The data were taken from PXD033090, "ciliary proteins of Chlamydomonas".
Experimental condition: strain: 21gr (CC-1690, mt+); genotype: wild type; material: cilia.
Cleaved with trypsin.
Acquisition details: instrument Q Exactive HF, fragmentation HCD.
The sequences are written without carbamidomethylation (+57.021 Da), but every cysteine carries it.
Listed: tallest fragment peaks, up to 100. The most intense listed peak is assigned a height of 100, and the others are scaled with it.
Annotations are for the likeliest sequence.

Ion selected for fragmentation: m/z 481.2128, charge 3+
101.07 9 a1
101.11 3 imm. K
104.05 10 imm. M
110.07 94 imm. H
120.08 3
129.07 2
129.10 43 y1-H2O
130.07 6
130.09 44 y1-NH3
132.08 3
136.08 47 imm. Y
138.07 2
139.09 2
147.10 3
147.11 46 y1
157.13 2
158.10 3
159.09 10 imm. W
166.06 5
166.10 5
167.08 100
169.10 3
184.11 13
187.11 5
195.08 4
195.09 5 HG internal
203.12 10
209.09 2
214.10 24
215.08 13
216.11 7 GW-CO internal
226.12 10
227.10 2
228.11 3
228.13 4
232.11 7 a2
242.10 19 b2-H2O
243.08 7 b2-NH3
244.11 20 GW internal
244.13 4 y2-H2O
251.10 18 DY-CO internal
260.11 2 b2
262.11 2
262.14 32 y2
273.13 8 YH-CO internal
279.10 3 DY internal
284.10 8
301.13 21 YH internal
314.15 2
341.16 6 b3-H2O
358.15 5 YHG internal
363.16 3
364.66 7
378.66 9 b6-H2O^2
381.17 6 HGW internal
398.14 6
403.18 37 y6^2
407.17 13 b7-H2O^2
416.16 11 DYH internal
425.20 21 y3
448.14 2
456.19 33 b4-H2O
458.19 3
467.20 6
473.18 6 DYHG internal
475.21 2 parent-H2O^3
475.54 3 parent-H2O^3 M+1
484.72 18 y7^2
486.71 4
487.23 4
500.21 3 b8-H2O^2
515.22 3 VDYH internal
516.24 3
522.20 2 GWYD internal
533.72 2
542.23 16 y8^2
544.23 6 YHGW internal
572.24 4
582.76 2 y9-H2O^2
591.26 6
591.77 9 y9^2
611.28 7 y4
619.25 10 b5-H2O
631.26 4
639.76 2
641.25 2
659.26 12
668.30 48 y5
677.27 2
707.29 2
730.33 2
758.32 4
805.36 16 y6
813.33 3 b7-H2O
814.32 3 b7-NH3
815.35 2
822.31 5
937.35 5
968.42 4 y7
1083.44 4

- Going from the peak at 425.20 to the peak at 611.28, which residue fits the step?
  The distance between the peaks is 186.08, which fits the residue mass of tryptophan (W), 186.08.

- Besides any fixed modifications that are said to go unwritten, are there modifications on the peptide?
  Nope.

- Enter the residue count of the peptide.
  Length: 11 residues.

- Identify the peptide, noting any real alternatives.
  {"QMVDYHGWYDK": "99%"}

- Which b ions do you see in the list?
  b2.

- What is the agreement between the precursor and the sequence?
  Theoretical m/z 481.2117; mass error +2.3 ppm.

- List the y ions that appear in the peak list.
  y1, y2, y3, y4, y5, y6, y7, y8 and y9.